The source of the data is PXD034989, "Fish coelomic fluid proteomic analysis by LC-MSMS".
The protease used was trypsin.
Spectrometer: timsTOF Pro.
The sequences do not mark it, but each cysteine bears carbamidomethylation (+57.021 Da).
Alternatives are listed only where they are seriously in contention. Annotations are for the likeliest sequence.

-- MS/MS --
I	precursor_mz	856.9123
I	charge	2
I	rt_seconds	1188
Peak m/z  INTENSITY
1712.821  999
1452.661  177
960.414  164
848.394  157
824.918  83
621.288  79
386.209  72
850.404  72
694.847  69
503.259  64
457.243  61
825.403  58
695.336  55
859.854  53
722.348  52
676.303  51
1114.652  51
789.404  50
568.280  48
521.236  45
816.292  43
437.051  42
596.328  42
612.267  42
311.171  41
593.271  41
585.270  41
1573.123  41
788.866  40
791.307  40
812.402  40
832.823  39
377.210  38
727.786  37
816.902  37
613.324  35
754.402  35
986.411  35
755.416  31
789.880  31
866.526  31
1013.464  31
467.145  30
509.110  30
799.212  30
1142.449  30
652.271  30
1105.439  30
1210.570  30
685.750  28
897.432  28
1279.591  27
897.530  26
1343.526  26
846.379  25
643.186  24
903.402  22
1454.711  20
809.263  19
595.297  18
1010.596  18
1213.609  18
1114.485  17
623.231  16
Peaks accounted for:
y3: 386.21
y4: 457.24
b4: 503.26
y7: 846.38
precursor-NH3 2+: 848.39
b7-NH3: 850.40
y8: 960.41
y10: 1210.57
y12: 1452.66
Ranking: {"FINQHINQNM[+15.9949]APNR": "90%"}
Formula: C72H113N25O22S
Calculated monoisotopic mass: 1711.8213 Da
Mass error: -6.5 ppm
Explained intensity: 21%
Backbone bonds with an ion: 6 of 13
Protein match: Ribonuclease A-domain domain-containing protein (A0A8C9YYJ8)
Location: 10-23
Measured neutral mass: 1711.810 Da